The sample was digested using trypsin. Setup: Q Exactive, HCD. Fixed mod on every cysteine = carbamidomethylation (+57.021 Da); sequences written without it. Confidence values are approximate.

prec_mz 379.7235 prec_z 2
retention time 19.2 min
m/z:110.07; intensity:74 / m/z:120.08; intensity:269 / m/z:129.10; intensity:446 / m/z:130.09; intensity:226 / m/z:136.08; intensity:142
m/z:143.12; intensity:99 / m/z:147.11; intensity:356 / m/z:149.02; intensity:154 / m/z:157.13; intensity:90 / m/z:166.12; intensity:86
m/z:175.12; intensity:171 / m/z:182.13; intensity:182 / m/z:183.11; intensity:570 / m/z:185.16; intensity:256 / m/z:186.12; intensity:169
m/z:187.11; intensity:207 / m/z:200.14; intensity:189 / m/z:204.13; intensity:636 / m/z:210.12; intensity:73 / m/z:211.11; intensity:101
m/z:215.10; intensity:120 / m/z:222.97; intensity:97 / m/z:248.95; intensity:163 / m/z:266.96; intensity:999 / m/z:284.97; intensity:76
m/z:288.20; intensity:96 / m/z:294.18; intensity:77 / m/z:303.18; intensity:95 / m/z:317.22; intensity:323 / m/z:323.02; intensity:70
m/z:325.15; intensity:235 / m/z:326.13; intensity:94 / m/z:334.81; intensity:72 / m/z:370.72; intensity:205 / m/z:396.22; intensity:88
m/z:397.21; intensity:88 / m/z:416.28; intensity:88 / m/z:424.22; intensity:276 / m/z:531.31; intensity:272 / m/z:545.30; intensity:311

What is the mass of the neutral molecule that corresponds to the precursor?
757.432 Da = 2 × (m/z − 1.00728).

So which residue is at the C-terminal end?
Lysine (K)

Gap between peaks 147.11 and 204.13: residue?
Gap 57.02: glycine (G), residue mass 57.02.

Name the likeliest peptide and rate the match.
1. QVDVLGK 99%

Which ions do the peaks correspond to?
129.10	y1-H2O
130.09	y1-NH3
147.11	y1
186.12	y2-H2O
187.11	y2-NH3
200.14	a2
204.13	y2
210.12	b2-H2O
211.11	b2-NH3
317.22	y3
325.15	b3-H2O
326.13	b3-NH3
370.72	prec-H2O++
416.28	y4
424.22	b4-H2O
531.31	y5

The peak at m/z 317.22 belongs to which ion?
m/z: 317.22 | Ion: y3 | Description: the last 3 residues (LGK), charge 1+